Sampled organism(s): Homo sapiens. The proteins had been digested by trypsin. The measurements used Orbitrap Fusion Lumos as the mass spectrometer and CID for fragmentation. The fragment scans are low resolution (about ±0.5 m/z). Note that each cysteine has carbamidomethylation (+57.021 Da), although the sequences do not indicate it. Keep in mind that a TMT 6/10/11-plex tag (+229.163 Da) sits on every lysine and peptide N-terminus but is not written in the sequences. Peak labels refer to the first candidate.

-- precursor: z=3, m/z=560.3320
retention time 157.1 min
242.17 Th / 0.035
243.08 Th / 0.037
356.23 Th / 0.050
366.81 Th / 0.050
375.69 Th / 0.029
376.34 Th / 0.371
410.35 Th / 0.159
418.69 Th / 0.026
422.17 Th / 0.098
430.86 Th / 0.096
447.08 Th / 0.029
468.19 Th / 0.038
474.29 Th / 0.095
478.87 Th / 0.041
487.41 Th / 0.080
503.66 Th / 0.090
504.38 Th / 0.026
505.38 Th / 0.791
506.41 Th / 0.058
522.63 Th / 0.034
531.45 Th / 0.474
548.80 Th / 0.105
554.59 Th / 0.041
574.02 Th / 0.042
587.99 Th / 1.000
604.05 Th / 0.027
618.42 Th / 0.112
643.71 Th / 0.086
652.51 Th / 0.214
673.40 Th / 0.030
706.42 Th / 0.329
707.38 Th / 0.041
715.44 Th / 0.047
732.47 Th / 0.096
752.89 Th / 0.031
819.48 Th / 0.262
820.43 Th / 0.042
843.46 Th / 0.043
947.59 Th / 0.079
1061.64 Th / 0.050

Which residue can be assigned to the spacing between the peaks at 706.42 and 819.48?
Between the peaks lies a gap of 113.06, matching leucine or isoleucine (L/I), for which the residue mass is 113.08.

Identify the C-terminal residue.
Lysine, written K.

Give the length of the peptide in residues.
Residues: 10.

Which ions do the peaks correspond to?
y1 at 376.34, y2 at 505.38, y3 at 618.42, y4 at 732.47, y4 2+ at 366.81, y5 2+ at 430.86, b4 at 706.42, b5 at 819.48, b5 2+ at 410.35, b6 at 947.59, b6 2+ at 474.29, b7 at 1061.64, b7 2+ at 531.45, b8 2+ at 587.99, b9 2+ at 652.51, y4-NH3 at 715.44, b2-H2O at 504.38, y9 2+ or b9-H2O 2+ at 643.71, y2 13C at 506.41, b4 13C at 707.38, b5 13C at 820.43

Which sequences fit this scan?
YEAIIQNLEK
Match probability: 0.99

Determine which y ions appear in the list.
y1, y2, y3, y4 and y5.

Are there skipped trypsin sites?
There are none.

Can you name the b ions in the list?
b4, b5, b6, b7, b8 and b9.